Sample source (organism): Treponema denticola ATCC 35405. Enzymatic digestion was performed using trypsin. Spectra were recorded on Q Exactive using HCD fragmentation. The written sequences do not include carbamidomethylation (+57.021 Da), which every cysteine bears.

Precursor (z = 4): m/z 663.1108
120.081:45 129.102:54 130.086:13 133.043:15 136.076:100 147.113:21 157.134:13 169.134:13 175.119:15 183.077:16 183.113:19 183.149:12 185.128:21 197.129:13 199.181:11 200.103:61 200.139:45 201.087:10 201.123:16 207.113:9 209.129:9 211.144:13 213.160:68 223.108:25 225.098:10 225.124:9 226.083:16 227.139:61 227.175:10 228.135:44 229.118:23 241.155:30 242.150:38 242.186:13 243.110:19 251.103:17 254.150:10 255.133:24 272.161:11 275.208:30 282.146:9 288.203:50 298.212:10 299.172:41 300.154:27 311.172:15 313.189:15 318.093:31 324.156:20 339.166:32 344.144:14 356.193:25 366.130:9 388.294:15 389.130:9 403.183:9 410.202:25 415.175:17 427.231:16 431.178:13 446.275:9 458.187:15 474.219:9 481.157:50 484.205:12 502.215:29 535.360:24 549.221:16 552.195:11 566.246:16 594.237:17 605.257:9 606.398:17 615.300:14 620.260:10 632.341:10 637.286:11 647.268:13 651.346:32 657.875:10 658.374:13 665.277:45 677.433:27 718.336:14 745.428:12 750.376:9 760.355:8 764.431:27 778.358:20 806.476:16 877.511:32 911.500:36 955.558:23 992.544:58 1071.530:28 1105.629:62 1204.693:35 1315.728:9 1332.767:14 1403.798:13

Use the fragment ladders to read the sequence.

From precursor m/z 663.1108 and charge 4+, the neutral mass comes to 2648.414 Da.

y ladder, starting at 19.018 for water plus a proton, read from the C-terminus:
y1 147.113: +128.095 = K
y2 275.208: +128.095 = K
y3 388.294: +113.086 = L/I
y4 535.360: +147.066 = F
y5 606.398: +71.038 = A
y6 677.433: +71.035 = A
y7 806.476: +129.043 = E
y8 877.511: +71.035 = A
y9 992.544: +115.033 = D
y10 1105.629: +113.085 = L/I
y11 1204.693: +99.064 = V
y12 1332.767: +128.074 = Q
y13 1403.798: +71.031 = A
What remains between the final y ion and the whole peptide (MH+)? 1245.62 = a gap of unknown composition

b-ion series, N-terminus onward, starting at 1.007 (a proton):
b2 251.103: +250.096 = a mass that would fit S + Y
b3 366.130: +115.027 = D
b4 481.157: +115.027 = D
b5 594.237: +113.080 = L/I
b6 665.277: +71.040 = A
b7 778.358: +113.081 = L/I

Across the two ladders, b 778.358 to the complement of y 1403.798: 468.27 = a gap of unknown composition

The steps fix (250.096 Da)DDLAL(468.27 Da)AQVLDAEAAFLKK, where a mass stands for residues that they leave open. Leu and Ile weigh the same, so both are written L.

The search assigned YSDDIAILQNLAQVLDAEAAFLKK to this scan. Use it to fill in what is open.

Gap 250.096 -> YS (250.095)
Gap 468.27 -> LQNL (468.270)
The peptide's calculated mass is 2648.406 Da.

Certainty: very high
Labelled peaks: 120.08 = imm. F | 129.10 = y1-H2O | 130.09 = y1-NH3 | 136.08 = imm. Y | 147.11 = y1 | 223.11 = a2 | 251.10 = b2 | 275.21 = y2 | 298.21 = internal-IAI | 299.17 = internal-NLA | 300.15 = internal-DIA | 313.19 = internal-LAQ | 318.09 = internal-SDD | 344.14 = internal-DDI | 356.19 = internal-LQN | 366.13 = b3 | 388.29 = y3 | 427.23 = internal-QNLA | 431.18 = internal-SDDI | 481.16 = b4 | 535.36 = y4 | 566.25 = a5 | 594.24 = b5 | 606.40 = y5 | 637.29 = a6 | 647.27 = b6-H2O | 657.88 = y12-H2O^2 | 658.37 = y12-NH3^2 | 665.28 = b6 | 677.43 = y6 | 760.36 = b7-H2O | 778.36 = b7 | 806.48 = y7 | 877.51 = y8 | 992.54 = y9 | 1105.63 = y10 | 1204.69 = y11 | 1315.73 = y12-NH3 | 1332.77 = y12 | 1403.80 = y13